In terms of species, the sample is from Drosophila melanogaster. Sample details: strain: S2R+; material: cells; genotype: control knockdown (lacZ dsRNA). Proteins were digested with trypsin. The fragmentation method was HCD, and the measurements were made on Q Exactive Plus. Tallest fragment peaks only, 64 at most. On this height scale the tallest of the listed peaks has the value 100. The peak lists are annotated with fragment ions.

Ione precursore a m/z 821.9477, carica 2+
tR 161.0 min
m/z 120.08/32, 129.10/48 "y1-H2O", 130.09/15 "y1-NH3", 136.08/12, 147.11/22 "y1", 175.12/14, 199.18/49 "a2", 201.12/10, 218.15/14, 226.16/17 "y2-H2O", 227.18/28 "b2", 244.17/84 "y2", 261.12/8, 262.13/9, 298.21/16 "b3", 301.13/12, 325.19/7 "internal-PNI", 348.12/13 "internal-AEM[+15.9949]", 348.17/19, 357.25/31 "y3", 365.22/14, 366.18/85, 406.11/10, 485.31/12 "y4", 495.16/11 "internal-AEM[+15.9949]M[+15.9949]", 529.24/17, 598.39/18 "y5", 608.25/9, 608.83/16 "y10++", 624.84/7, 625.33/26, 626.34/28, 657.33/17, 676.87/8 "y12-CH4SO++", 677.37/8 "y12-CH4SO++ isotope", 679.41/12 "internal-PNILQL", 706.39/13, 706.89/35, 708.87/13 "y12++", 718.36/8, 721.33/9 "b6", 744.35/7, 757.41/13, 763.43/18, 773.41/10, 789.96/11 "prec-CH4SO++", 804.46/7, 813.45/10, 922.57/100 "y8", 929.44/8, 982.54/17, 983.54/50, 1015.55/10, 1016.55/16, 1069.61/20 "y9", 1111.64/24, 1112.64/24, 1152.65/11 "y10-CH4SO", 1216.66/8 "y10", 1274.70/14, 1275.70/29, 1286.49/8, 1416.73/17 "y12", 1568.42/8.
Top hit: LIAEM[+15.9949]M[+15.9949]PNILQLPK
Confidence: very high, 99%
Chemical formula: C73H127N17O21S2 | Monoisotopic mass: 1641.8834 Da | Precursor mass error: -1.5 ppm | Explained intensity: 47% | Species: Drosophila melanogaster | Observed mass: 1641.881 Da | Order not fixed by the main ion series: P7-I9